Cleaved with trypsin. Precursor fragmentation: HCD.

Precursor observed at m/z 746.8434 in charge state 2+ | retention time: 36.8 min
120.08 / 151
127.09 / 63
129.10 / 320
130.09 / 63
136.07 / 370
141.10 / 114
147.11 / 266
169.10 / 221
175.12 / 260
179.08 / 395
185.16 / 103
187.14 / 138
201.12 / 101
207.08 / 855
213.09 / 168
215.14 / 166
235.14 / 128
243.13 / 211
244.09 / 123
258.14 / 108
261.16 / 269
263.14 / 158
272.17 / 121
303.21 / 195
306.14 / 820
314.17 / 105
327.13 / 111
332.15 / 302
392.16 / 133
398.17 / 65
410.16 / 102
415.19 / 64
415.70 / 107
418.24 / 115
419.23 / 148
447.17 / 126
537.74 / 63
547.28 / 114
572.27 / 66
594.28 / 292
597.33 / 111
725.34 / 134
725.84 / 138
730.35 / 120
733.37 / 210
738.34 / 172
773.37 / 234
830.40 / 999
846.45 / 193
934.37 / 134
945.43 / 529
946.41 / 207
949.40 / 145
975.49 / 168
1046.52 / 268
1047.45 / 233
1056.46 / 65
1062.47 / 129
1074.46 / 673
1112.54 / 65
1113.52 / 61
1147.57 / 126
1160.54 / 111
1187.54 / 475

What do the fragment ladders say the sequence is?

The neutral mass of the precursor (m/z 746.8434, 2+) is 1491.672 Da.

From the C-terminus, the y series, with water plus one proton (19.018) as its origin:
y1 147.11: +128.09 = K
y2 303.21: +156.10 = R
y3 418.24: +115.03 = D
y4 547.28: +129.04 = E
y6 773.37: +226.09 = tentatively E + P, order unknown
y7 830.40: +57.03 = G
y8 945.43: +115.03 = D
y9 1074.46: +129.03 = E
y10 1187.54: +113.08 = L/I
Final y -> MH+: 305.14 = a stretch of undetermined residues

The b ladder begins at 1.007 (a proton) and is read from the N-terminus:
b1 207.08: +206.07 = Y with the terminal +43.01
b2 306.14: +99.06 = V
b3 419.23: +113.09 = L/I
b(n) 946.41: +527.18 = a stretch of undetermined residues

From these steps alone: (carb)-YVLEDG[gap 226.09]EDRK. L stands for leucine or isoleucine, which have the same mass.

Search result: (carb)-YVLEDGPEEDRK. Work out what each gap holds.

Gap 226.09 -> PE (226.095)
Its calculated mass is 1491.684 Da, and the precursor gives 1491.672.

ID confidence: very strong
Peak assignments:
* 830.40 = y7
* 207.08 = b1
* 306.14 = b2
* 1074.46 = y9
* 945.43 = y8
* 1187.54 = y10
* 179.08 = a1
* 136.07 = imm. Y
* 129.10 = y1-H2O
* 594.28 = y10++
* 147.11 = y1
* 773.37 = y6
* 243.13 = int(LE)
* 946.41 = b8
* 303.21 = y2
* 215.14 = int(LE-CO)
* 419.23 = b3
* 418.24 = y3
* 547.28 = y4
* 415.70 = y7++
* 1056.46 = y9-H2O
* 537.74 = y9++
* 130.09 = y1-NH3